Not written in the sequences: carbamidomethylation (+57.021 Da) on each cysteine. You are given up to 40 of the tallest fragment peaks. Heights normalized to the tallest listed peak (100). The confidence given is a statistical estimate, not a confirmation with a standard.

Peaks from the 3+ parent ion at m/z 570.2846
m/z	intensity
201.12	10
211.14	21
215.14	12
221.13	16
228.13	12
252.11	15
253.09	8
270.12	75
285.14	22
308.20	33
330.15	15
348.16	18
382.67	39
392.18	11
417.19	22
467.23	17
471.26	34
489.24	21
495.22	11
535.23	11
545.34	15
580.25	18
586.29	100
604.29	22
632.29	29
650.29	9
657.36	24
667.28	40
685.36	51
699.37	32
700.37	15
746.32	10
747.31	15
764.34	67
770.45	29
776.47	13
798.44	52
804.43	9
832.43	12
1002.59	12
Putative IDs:
1. IPPIYDVFPSYFHN, probability 99%
PTMs: none
Monoisotopic mass: 1707.8297 Da
Mass error: +1.3 ppm
Intensity explained: 80%
Precursor neutral mass: 1707.832 Da
Peak identities:
201.12	10	n/a
211.14	21	b2+
215.14	12	n/a
221.13	16	n/a
228.13	12	n/a
252.11	15	y2-H2O+
253.09	8	y2-NH3+
270.12	75	y2+
285.14	22	int(FH)
308.20	33	b3+
330.15	15	int(PSY-H2O)
348.16	18	int(PSY)
382.67	39	y6++
392.18	11	int(IYD)
417.19	22	y3+
467.23	17	n/a
471.26	34	int(PPIY)
489.24	21	int(PIYD)
495.22	11	int(FPSY)
535.23	11	int(SYFH)
545.34	15	n/a
580.25	18	y4+
586.29	100	int(PPIYD)
604.29	22	n/a
632.29	29	int(PSYFH)
650.29	9	n/a
657.36	24	n/a
667.28	40	y5+
685.36	51	int(PPIYDV)
699.37	32	b6+
700.37	15	n/a
746.32	10	y6-H2O+
747.31	15	y6-NH3+
764.34	67	y6+
770.45	29	a7+
776.47	13	n/a
798.44	52	b7+
804.43	9	n/a
832.43	12	n/a
1002.59	12	n/a

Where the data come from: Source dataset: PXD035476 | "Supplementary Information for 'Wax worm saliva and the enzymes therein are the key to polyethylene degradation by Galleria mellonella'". The sample under study is from Galleria mellonella. Sample details: material: saliva; time: larva; medium: beeswax. For digestion, trypsin was used. The experiment used Q Exactive HF as its mass spectrometer.